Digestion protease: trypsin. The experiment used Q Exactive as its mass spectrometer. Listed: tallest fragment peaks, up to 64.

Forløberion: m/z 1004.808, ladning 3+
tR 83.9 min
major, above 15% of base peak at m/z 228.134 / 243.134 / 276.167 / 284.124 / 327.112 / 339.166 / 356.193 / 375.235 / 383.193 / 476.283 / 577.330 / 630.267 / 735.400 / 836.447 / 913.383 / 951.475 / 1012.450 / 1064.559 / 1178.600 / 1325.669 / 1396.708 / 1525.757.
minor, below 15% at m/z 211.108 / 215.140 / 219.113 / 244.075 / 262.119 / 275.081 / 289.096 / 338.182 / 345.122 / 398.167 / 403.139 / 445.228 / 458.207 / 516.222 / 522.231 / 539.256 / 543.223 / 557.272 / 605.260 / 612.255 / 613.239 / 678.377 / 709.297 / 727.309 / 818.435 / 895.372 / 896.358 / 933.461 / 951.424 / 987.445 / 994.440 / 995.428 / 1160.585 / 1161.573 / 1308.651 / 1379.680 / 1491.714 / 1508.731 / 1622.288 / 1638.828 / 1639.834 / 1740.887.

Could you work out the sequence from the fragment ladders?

From precursor m/z 1004.808 and charge 3+, the neutral mass comes to 3011.402 Da.

y ions in order from the C-terminus, measured from water plus a proton (19.018):
y2 276.167: +257.149 = a gap that could be E + K, or R + T
y3 375.235: +99.068 = V
y4 476.283: +101.048 = T
y5 577.330: +101.047 = T
y6 678.377: +101.047 = T
y7 735.400: +57.023 = G
y8 836.447: +101.047 = T
y9 951.475: +115.028 = D
y10 1064.559: +113.084 = L/I
y11 1178.600: +114.041 = N
y12 1325.669: +147.069 = F
y13 1396.708: +71.039 = A
y14 1525.757: +129.049 = E
y15 1638.828: +113.071 = L/I
End of the y ladder to MH+: 1373.58 = a gap, not read here

b ladder as read from the N-terminus, with a proton (1.007) as the base:
b2 228.134: +227.127 = a gap that could be A + R, or L/I + N, or Q + V
b3 356.193: +128.059 = Q
b4 516.222: +160.029 = C(+57.02)
b5 630.267: +114.045 = N
b 913.383: +283.116 = a gap that could be P + W
b 1012.450: +99.067 = V

The complement of y 1638.828 lies 362.14 from b 1012.450: a gap, not read here

Together the steps give <gap 227.127>QC(+57.02)N<gap 283.116>V<gap 362.14>LEAFNLDTGTTTV<gap 257.149>, with each open stretch written as its mass. L = Leu or Ile.

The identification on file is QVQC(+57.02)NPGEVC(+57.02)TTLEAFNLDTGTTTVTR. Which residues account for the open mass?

227.127: QV, 227.127 by calculation
283.116: PGE, 283.117 by calculation
362.14: C(+57.02)TT, 362.126 by calculation
257.149: TR, 257.149 by calculation
Calculated mass 3011.396 Da; observed 3011.402 Da.

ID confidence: 0.99
Interpreted peaks:
211.108  b2-NH3
215.140  int. TL
219.113  int. AF
228.134  b2
243.134  int. LE
262.119  int. FN
275.081  int. C(+57.02)N
276.167  y2
284.124  int. PGE
289.096  int. QC(+57.02)
338.182  b3-H2O
339.166  b3-NH3
356.193  b3
375.235  y3
383.193  int. PGEV
398.167  int. NPGE
403.139  int. QC(+57.02)N
445.228  int. TTLE
476.283  y4
516.222  b4
543.223  int. PGEVC(+57.02)
577.330  y5
612.255  b5-H2O
613.239  b5-NH3
630.267  b5
678.377  y6
735.400  y7
818.435  y8-H2O
836.447  y8
895.372  b8-H2O
896.358  b8-NH3
913.383  b8
933.461  y9-H2O
951.475  y9
994.440  b9-H2O
995.428  b9-NH3
1012.450  b9
1064.559  y10
1160.585  y11-H2O
1161.573  y11-NH3
1178.600  y11
1308.651  y12-NH3
1325.669  y12
1379.680  y13-NH3
1396.708  y13
1508.731  y14-NH3
1525.757  y14
1638.828  y15
1639.834  y15 iso1